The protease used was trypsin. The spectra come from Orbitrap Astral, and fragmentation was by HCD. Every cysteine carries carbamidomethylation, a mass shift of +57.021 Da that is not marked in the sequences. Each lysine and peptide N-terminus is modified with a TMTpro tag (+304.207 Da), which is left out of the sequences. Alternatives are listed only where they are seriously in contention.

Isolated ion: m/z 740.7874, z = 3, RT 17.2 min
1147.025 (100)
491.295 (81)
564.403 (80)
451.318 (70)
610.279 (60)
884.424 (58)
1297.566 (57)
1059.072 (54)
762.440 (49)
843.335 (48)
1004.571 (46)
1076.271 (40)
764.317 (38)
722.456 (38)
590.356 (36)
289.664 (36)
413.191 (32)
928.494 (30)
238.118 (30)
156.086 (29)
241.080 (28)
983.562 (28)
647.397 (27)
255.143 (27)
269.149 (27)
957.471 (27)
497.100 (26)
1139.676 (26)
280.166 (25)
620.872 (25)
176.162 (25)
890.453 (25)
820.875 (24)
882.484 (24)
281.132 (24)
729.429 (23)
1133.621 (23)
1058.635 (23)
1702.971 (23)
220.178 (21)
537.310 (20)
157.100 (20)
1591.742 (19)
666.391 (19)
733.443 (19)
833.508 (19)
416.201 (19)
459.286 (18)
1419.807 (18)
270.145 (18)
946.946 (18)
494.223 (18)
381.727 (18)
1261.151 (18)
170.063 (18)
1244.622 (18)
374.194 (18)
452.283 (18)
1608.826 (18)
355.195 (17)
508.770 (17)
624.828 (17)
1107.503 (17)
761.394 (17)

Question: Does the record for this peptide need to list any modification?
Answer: The answer is no.

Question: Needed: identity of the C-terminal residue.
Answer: That is lysine (K).

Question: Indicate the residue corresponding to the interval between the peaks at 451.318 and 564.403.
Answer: The separation is 113.085, consistent with leucine or isoleucine (L/I) at residue mass 113.084.

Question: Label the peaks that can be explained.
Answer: {"y1": 451.32, "y2": 564.40, "b1": 491.30, "b2": 590.36, "b4": 762.44, "b6": 1004.57, "b7": 1133.62}

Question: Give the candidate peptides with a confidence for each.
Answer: WVTALEEIPSLIIK (confidence 99%)

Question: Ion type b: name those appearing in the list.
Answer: b1, b2, b4, b6 and b7.

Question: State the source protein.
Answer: Protein virilizer homolog (VIRMA, Q69YN4), residues 400 to 413.